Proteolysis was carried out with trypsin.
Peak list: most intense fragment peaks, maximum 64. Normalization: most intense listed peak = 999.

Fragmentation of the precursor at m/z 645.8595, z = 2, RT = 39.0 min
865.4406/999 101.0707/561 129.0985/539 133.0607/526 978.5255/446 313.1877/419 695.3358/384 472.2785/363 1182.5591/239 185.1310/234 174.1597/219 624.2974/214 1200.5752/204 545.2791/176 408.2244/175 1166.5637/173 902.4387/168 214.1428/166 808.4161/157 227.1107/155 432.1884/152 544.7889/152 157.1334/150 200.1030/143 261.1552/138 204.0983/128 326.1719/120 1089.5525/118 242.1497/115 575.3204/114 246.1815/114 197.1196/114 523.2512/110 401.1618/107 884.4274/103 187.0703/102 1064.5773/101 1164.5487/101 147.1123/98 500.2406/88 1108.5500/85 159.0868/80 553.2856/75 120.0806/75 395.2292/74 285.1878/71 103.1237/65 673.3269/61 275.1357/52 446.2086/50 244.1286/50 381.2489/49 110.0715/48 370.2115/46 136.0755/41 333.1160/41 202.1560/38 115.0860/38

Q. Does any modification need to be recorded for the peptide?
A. No modification to report.

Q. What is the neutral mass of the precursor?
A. 1289.704 Da, calculated as (m/z − 1.00728) × 2.

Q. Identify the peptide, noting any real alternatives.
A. {"LAQLGLATDFNK": 0.99}

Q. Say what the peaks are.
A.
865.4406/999 [y8] 101.0707/561 [immonium Q] 129.0985/539 [none] 133.0607/526 [none] 978.5255/446 [y9] 313.1877/419 [b3] 695.3358/384 [y6] 472.2785/363 [none] 1182.5591/239 [none] 185.1310/234 [b2] 174.1597/219 [none] 624.2974/214 [y5] 1200.5752/204 [none] 545.2791/176 [y10-NH3++] 408.2244/175 [y3] 1166.5637/173 [none] 902.4387/168 [none] 214.1428/166 [none] 808.4161/157 [y7] 227.1107/155 [none] 432.1884/152 [none] 544.7889/152 [y10-H2O++] 157.1334/150 [a2] 200.1030/143 [internal AQ] 261.1552/138 [y2] 204.0983/128 [none] 326.1719/120 [none] 1089.5525/118 [y10-NH3] 242.1497/115 [internal QL] 575.3204/114 [none] 246.1815/114 [none] 197.1196/114 [none] 523.2512/110 [y4] 401.1618/107 [none] 884.4274/103 [none] 187.0703/102 [none] 1064.5773/101 [none] 1164.5487/101 [none] 147.1123/98 [y1] 500.2406/88 [none] 1108.5500/85 [none] 159.0868/80 [none] 553.2856/75 [none] 120.0806/75 [immonium F] 395.2292/74 [none] 285.1878/71 [a3] 103.1237/65 [none] 673.3269/61 [none] 275.1357/52 [none] 446.2086/50 [none] 244.1286/50 [y2-NH3] 381.2489/49 [none] 110.0715/48 [none] 370.2115/46 [internal AQLG] 136.0755/41 [none] 333.1160/41 [none] 202.1560/38 [none] 115.0860/38 [none]

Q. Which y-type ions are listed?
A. y1, y2, y3, y4, y5, y6, y7, y8 and y9.